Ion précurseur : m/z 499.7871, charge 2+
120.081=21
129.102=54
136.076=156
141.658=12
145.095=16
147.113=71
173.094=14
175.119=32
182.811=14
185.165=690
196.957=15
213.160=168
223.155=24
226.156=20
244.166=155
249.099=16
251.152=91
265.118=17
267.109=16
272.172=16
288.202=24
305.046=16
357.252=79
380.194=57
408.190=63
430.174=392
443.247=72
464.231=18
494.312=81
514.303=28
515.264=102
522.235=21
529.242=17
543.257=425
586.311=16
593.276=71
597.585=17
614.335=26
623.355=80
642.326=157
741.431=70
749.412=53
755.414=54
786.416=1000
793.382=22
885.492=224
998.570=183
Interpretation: LVYEHLPK
Reliability: confident
Mods: none; Intensity explained: 86%; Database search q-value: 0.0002; From protein: N-acetylgalactosamine kinase (LOC113496781, A0A7E5VUA6); Protein positions: 294-301; Taxon: Trichoplusia ni
Fragment annotation: [(129.102, "y1-H2O"), (136.076, "immonium Y"), (147.113, "y1"), (185.165, "a2"), (213.160, "b2"), (223.155, "HL-CO internal"), (226.156, "y2-H2O"), (244.166, "y2"), (249.099, "EH-H2O internal"), (251.152, "HL internal"), (267.109, "EH internal"), (357.252, "y3"), (380.194, "EHL internal"), (430.174, "YEH internal"), (443.247, "y7^2"), (494.312, "y4"), (529.242, "VYEH internal"), (543.257, "YEHL internal"), (614.335, "a5"), (623.355, "y5"), (642.326, "b5"), (755.414, "b6"), (786.416, "y6"), (885.492, "y7"), (998.570, "parent")]

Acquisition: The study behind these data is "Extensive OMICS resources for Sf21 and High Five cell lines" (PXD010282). Organisms in this study: Spodoptera frugiperda and Trichoplusia ni. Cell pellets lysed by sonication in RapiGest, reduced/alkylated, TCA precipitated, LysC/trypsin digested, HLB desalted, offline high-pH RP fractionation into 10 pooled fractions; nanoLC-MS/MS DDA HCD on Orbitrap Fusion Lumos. Conditions of this sample: strain: High Five; material: cells; extract: tryptic peptides, high pH reversed-phase prefractionated; method: MaxQuant Andromeda peak list, HCD FTMS. Proteolytic enzyme: trypsin. These are deconvoluted peaks, so an ion of higher charge, the precursor included, can appear at its 1+ m/z.